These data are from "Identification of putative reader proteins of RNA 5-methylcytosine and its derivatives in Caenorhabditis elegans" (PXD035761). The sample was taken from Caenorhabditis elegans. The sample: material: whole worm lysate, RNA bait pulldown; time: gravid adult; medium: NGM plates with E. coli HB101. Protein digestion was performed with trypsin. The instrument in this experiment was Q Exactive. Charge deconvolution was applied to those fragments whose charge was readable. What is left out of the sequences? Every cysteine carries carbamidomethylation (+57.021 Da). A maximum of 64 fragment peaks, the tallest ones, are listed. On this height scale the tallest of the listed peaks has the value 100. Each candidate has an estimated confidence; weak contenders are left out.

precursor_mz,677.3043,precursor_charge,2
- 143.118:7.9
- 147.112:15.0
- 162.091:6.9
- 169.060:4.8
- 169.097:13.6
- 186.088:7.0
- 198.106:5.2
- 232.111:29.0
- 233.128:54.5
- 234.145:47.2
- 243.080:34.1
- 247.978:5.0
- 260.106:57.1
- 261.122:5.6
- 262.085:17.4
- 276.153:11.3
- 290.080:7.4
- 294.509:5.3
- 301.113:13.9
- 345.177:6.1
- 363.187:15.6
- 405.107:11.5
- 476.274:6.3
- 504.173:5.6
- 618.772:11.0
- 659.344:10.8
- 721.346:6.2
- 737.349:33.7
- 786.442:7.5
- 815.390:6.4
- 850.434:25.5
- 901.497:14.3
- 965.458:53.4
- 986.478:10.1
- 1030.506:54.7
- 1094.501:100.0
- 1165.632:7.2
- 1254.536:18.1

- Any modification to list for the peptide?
  Yes. To report: oxidation on M7.

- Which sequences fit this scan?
  VCEDLNM(ox)LESK - high, 99%

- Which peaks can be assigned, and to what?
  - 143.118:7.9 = ?
- 147.112:15.0 = y1
- 162.091:6.9 = ?
- 169.060:4.8 = ?
- 169.097:13.6 = ?
- 186.088:7.0 = ?
- 198.106:5.2 = ?
- 232.111:29.0 = a2
- 233.128:54.5 = ?
- 234.145:47.2 = y2
- 243.080:34.1 = ?
- 247.978:5.0 = ?
- 260.106:57.1 = b2
- 261.122:5.6 = ?
- 262.085:17.4 = int NM(ox)
- 276.153:11.3 = ?
- 290.080:7.4 = int CE
- 294.509:5.3 = ?
- 301.113:13.9 = ?
- 345.177:6.1 = y3-H2O
- 363.187:15.6 = y3
- 405.107:11.5 = int CED
- 476.274:6.3 = y4
- 504.173:5.6 = b4
- 618.772:11.0 = ?
- 659.344:10.8 = ?
- 721.346:6.2 = ?
- 737.349:33.7 = y6
- 786.442:7.5 = ?
- 815.390:6.4 = ?
- 850.434:25.5 = y7
- 901.497:14.3 = ?
- 965.458:53.4 = y8
- 986.478:10.1 = ?
- 1030.506:54.7 = y9-CH4SO
- 1094.501:100.0 = y9
- 1165.632:7.2 = ?
- 1254.536:18.1 = y10

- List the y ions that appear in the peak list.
  y1, y2, y3, y4, y6, y7, y8, y9 and y10.

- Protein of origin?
  Propionyl-CoA carboxylase beta chain, mitochondrial (pccb-1, Q20676), residues 512 to 522.